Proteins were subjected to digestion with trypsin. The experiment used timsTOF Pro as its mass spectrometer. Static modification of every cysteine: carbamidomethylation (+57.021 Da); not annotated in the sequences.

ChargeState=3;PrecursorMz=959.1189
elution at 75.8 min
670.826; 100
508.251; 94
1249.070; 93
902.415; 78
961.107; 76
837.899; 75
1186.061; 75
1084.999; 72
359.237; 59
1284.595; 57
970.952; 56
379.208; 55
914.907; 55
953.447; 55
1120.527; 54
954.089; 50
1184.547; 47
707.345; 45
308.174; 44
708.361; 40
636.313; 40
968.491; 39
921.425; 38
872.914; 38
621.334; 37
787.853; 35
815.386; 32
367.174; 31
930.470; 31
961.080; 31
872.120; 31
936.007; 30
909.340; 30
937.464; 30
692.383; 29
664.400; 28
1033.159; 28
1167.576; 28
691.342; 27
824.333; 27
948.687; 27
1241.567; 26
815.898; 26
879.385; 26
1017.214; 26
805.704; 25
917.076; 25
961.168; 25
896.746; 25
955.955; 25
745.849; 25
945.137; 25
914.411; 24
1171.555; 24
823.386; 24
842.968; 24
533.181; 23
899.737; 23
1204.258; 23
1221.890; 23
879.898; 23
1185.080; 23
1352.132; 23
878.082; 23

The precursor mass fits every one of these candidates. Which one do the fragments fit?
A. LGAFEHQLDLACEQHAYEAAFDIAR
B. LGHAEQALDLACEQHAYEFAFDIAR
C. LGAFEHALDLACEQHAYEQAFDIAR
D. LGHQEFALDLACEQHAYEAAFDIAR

The peptide is LGHAEQALDLACEQHAYEFAFDIAR (B). Compare the matched b and y ions: 3 for A, 17 for B, 3 for C and 5 for D.

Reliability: high
Peak assignments: {"b3": 308.174, "y3": 359.237, "b4": 379.208, "b5": 508.251, "y5": 621.334, "b6": 636.313, "y6": 692.383, "b7": 707.345, "b16++": 872.914, "y23+++": 902.415, "y15++": 914.411, "y24+++": 921.425, "precursor-NH3+++": 953.447, "y8": 968.491, "y16++": 970.952, "y18++": 1084.999, "y19++": 1120.527, "y20++": 1184.547, "y21++": 1249.070, "y22++": 1284.595}